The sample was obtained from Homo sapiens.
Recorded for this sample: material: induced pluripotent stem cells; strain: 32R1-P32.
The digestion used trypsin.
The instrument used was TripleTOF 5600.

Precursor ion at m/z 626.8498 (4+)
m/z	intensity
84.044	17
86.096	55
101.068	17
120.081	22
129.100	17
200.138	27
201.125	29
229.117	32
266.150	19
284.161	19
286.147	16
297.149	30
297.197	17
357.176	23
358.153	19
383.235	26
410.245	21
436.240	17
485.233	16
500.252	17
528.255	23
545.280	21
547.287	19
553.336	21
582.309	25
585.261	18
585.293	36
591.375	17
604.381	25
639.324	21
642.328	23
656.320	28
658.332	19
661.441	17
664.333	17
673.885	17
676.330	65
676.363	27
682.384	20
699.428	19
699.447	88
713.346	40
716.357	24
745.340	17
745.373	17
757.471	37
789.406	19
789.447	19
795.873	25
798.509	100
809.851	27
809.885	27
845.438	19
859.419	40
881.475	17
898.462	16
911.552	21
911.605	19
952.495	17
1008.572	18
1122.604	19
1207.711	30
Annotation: 84.04 is E-H2O immonium, 86.10 is L/I immonium, 201.13 is a2+, 229.12 is b2+, 266.15 is int(PVS-H2O), 284.16 is int(PVS), 357.18 is int(LEN), 410.25 is int(PAQL), 585.29 is b5+, 604.38 is y12++, 656.32 is b6+, 699.45 is y7+, 713.35 is b7+, 798.51 is y8+, 911.61 is y9+, 1008.57 is y21-NH3++
Top hit: DLENLAGPVSLSTPAQLVAPSVVVK (0.90)
Modified residues: none
Elemental formula: C112H190N28O36
Calculated mass: 2503.3898 Da
Intensity explained: 36%
Backbone bonds with an ion: 8 of 24
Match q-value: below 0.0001
From protein: Lipopolysaccharide-responsive and beige-like anchor protein (LRBA, P50851)
Species: Homo sapiens
Observed mass: 2503.370 Da
Stretches of unproven order: D1-L2, E3-L5, P8-T13, P14-Q16, A19-K25